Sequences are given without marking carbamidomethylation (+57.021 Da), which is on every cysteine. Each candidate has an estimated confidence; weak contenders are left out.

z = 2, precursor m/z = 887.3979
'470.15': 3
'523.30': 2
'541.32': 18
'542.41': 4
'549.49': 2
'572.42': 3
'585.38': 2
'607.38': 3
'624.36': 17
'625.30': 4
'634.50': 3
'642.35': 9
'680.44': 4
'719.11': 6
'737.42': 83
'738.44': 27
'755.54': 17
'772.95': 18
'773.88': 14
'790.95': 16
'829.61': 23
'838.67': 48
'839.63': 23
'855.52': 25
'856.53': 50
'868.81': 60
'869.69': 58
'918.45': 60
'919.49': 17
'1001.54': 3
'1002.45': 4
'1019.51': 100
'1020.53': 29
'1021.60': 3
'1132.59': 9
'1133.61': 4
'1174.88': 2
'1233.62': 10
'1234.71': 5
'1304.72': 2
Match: [Formyl]-VNNNATLTPNDSNDEK
Est. probability: 40%
Next best: another sequence or form, probability 60%
Measured neutral mass: 1772.781 Da
Fragment assignments:
mz,ion
470.15,b4
523.30,b5-H2O
541.32,b5
542.41,b5+i
624.36,b6-H2O
642.35,b6
737.42,b7-H2O
755.54,b7
856.53,b8
918.45,y8
919.49,y8+i
1001.54,y9-H2O
1002.45,y9-NH3
1019.51,y9
1020.53,y9+i
1132.59,y10
1133.61,y10+i
1233.62,y11
1234.71,y11+i
1304.72,y12

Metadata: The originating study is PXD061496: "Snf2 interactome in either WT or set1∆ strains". Organism(s): Saccharomyces cerevisiae. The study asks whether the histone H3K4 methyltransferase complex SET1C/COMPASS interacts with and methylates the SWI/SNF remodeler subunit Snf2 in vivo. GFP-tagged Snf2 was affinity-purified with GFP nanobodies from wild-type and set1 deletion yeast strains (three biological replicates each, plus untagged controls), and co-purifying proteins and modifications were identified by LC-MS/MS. Sample details: material: Snf2-GFP affinity purification; extract: GFP nanobody pull-down, in-gel trypsin digest. Enzymatic digestion was performed using trypsin. The mass spectrometer used for acquisition was Orbitrap Fusion. Fragment m/z values are accurate only to about 0.5.